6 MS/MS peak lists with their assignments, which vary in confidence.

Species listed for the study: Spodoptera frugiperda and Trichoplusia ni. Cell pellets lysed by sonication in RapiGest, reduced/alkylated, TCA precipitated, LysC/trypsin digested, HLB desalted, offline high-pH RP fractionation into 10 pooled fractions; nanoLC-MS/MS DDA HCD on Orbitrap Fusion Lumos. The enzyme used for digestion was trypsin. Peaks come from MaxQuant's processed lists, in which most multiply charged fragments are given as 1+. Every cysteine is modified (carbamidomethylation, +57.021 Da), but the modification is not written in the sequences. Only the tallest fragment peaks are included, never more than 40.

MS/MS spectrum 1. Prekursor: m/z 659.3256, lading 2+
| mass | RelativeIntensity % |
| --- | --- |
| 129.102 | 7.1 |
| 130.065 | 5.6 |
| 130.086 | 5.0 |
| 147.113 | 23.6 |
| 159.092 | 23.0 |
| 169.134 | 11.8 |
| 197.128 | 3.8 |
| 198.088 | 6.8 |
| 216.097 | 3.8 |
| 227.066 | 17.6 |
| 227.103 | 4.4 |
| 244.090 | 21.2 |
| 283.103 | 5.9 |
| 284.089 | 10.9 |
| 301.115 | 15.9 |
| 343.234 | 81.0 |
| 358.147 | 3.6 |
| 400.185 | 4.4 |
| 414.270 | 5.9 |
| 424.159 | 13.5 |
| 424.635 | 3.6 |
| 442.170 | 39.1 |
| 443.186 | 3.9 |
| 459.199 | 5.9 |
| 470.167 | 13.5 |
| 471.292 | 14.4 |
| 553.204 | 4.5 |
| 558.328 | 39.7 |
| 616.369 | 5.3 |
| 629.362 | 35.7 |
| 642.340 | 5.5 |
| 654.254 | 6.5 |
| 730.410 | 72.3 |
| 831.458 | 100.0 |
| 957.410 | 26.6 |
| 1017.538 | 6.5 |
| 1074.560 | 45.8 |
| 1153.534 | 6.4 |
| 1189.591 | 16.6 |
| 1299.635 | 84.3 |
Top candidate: QN(deam)GWTTASGAPVK
Est. probability: 99%
Other possibilities: none
Marked peaks: 129.10 y1-H2O, 130.09 y1-NH3, 147.11 y1, 159.09 imm. W, 169.13 internal PV-CO, 197.13 internal PV, 216.10 a2, 227.07 b2-NH3, 244.09 b2, 283.10 b3-H2O, 284.09 b3-NH3, 301.12 b3, 343.23 y3, 414.27 y4, 470.17 b4-NH3, 471.29 y5, 558.33 y6, 629.36 y7, 730.41 y8, 831.46 y9, 957.41 b10-H2O, 1017.54 y10, 1074.56 y11, 1153.53 b12-H2O, 1189.59 y12

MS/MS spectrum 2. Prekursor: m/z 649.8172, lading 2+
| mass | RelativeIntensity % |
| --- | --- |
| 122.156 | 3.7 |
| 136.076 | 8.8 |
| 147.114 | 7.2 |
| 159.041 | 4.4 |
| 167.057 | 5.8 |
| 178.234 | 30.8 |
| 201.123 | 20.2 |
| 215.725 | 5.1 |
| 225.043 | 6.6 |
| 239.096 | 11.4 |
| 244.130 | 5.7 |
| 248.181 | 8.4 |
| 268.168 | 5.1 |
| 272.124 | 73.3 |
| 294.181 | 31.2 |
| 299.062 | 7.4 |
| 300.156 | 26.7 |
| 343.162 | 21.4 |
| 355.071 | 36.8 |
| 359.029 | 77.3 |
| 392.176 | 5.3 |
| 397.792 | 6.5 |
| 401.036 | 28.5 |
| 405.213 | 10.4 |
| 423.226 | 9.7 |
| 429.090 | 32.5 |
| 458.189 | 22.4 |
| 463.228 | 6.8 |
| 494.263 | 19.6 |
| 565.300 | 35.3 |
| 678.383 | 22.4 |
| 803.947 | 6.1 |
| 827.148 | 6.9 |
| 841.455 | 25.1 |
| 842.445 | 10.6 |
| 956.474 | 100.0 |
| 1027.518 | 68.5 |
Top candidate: (carb)-DLADYIAAEFK
Est. probability: 90%
Other possibilities: none
Marked peaks: 136.08 imm. Y, 147.11 y1, 159.04 b1, 244.13 a2, 272.12 b2, 294.18 y2, 300.16 internal LAD, 343.16 b3, 405.21 y3-H2O, 423.23 y3, 458.19 b4, 494.26 y4, 565.30 y5, 678.38 y6, 841.46 y7, 956.47 y8, 1027.52 y9

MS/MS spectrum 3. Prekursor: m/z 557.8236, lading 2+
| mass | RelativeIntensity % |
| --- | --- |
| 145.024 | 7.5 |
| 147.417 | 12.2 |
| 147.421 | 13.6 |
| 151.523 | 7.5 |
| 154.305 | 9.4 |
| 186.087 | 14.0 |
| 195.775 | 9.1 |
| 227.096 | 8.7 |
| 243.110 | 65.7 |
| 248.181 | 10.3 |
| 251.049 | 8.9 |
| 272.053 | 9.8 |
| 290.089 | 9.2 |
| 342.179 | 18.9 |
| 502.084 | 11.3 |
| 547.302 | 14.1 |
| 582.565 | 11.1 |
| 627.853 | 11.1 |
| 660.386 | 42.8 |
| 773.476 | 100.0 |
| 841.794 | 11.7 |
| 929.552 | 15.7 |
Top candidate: (carb)-AAGVILQMIR
Est. probability: 85%
Other possibilities: none of these (15%)
Marked peaks: 186.09 b2, 243.11 b3, 342.18 b4, 547.30 y4, 660.39 y5, 773.48 y6, 929.55 y8

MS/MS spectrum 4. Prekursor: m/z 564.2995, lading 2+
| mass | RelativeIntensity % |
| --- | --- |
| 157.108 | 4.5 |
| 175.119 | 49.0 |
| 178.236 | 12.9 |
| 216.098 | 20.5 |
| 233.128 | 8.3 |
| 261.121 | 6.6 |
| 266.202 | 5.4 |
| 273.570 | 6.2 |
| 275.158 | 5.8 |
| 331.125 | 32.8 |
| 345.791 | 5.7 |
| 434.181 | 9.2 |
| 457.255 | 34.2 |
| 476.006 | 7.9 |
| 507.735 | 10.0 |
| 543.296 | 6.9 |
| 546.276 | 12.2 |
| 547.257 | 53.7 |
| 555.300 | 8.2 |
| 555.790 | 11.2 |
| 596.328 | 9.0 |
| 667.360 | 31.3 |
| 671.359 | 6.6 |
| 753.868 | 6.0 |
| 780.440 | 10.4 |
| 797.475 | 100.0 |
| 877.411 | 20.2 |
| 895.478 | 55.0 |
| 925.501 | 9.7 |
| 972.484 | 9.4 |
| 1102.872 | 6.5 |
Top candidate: SQDLARPNAR
Est. probability: 75%
Other possibilities: none of these (25%)
Marked peaks: 157.11 y1-H2O, 175.12 y1, 216.10 b2, 331.13 b3, 457.26 y4, 555.30 prec-H2O++, 555.79 prec-NH3++, 596.33 y5-NH3, 667.36 y6-NH3, 780.44 y7-NH3, 797.48 y7, 895.48 y8-NH3

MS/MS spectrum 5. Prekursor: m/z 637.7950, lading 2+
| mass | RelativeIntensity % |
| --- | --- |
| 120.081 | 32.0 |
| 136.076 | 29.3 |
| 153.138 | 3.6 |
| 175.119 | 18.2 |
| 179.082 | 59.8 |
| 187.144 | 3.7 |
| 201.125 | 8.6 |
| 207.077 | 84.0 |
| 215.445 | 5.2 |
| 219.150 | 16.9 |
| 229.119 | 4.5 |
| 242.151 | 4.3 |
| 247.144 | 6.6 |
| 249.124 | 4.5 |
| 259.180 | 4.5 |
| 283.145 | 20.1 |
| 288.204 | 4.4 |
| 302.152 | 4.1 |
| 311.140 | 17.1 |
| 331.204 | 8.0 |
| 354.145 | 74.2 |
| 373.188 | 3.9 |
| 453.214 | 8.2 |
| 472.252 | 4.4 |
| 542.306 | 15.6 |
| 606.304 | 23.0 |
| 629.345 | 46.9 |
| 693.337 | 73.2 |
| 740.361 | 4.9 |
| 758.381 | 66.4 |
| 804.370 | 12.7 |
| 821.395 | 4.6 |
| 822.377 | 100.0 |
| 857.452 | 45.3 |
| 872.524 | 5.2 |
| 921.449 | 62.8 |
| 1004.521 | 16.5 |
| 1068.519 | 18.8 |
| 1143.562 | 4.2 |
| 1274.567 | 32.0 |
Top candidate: (carb)-YFVESGAM(ox)GVR
Est. probability: 90%
Other possibilities: none
Marked peaks: 120.08 imm. F, 136.08 imm. Y, 175.12 y1, 179.08 a1, 201.13 internal VE-CO, 207.08 b1, 219.15 internal FV-CO, 229.12 internal VE, 247.14 internal FV, 354.15 b2, 453.21 b3, 542.31 y6-CH4SO, 606.30 y6, 693.34 y7, 758.38 y8-CH4SO, 804.37 y8-H2O, 822.38 y8, 857.45 y9-CH4SO, 921.45 y9, 1004.52 y10-CH4SO, 1068.52 y10

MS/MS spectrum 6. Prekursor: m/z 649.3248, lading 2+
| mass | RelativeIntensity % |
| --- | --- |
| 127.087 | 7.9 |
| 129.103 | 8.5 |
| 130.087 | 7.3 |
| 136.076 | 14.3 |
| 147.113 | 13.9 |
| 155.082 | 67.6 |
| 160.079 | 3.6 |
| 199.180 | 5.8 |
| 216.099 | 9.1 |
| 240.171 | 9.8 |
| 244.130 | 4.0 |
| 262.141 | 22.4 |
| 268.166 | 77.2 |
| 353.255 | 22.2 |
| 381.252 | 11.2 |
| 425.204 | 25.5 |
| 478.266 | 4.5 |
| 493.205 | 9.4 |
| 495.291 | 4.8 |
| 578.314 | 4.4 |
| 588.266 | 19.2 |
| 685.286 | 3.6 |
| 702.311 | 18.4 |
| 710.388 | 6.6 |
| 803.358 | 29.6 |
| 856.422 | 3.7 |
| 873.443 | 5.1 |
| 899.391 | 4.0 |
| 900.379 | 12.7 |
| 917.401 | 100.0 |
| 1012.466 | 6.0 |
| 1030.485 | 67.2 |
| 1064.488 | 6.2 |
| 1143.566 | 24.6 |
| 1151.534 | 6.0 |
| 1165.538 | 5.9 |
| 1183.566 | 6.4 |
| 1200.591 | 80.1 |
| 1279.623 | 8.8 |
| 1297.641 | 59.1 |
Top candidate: PGLINTNYYDK
Est. probability: 99%
Other possibilities: none
Marked peaks: 127.09 a2, 129.10 y1-H2O, 130.09 y1-NH3, 136.08 imm. Y, 147.11 y1, 155.08 b2, 216.10 internal NT, 240.17 a3, 244.13 y2-H2O, 262.14 y2, 268.17 b3, 353.26 a4, 381.25 b4, 425.20 y3, 478.27 b5-NH3, 493.21 internal NTNY, 495.29 b5, 588.27 y4, 685.29 y5-NH3, 702.31 y5, 710.39 b7, 803.36 y6, 856.42 b8-NH3, 873.44 b8, 899.39 y7-H2O, 900.38 y7-NH3, 917.40 y7, 1012.47 y8-H2O, 1030.49 y8, 1143.57 y9, 1151.53 b10, 1183.57 y10-NH3, 1200.59 y10, 1297.64 prec